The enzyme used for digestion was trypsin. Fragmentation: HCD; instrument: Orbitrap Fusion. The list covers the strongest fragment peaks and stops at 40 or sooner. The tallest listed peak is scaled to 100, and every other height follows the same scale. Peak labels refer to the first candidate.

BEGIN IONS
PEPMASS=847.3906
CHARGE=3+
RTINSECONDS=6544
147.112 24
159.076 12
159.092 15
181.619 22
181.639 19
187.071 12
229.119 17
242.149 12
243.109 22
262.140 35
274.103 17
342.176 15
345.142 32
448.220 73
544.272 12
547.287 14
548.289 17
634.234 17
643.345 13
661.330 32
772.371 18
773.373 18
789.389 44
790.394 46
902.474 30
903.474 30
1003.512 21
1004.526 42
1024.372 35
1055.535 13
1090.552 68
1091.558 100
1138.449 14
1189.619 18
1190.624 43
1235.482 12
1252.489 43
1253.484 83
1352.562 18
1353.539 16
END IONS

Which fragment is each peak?
y1 = 147.112; y2 = 262.140; y3 = 448.220; y4 = 547.287; y5 = 661.330; y6 = 789.389; y7 = 902.474; y8 = 1003.512; y9 = 1090.552; y10 = 1189.619; b2 = 159.076; b4 = 345.142; b7 = 634.234; b11 = 1024.372; b13 = 1252.489; y6-NH3 = 772.371; int. GE = 187.071; int. DL = 229.119; int. IQ = 242.149; int. QN = 243.109; int. SGE = 274.103; int. QNV = 342.176; immonium W = 159.092; y6-NH3 isotope = 773.373; y7 isotope = 903.474

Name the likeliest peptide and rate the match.
ASGESSDSSTDLDVVSTIQNVWDK (confident)